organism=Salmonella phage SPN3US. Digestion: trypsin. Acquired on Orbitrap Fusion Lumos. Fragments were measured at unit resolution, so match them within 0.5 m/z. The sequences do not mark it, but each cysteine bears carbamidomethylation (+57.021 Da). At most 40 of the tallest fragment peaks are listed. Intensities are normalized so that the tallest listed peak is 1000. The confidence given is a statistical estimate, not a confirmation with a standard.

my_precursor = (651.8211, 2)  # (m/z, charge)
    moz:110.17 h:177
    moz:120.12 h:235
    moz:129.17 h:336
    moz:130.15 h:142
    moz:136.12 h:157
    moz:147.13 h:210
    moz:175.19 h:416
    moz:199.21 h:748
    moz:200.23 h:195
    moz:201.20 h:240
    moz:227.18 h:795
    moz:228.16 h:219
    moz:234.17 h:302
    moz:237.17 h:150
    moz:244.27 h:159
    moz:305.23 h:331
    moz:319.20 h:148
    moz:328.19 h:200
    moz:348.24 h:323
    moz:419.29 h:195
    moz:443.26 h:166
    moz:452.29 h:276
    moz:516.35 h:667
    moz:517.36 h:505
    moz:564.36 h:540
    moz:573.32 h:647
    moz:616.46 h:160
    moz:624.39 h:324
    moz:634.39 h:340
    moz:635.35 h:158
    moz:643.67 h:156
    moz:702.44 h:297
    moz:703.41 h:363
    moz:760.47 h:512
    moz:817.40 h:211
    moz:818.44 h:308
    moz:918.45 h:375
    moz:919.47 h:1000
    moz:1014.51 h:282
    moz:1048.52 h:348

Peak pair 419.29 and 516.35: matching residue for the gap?
Delta = 97.06; match: proline (P) (residue mass 97.05).

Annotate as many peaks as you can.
{"175.19": "y1", "419.29": "y3", "516.35": "y4", "702.44": "y6", "817.40": "y7", "918.45": "y8", "616.46": "y11^2", "643.67": "parent-NH3^2"}

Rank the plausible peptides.
ASPETDSVPMLR (prob. 0.99)

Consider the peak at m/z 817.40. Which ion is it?
At m/z 817.40: y7, corresponding to the last 7 residues (DSVPMLR), charge 1+.

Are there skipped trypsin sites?
The peptide contains none.

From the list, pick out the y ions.
y1, y3, y4, y6, y7, y8 and y11.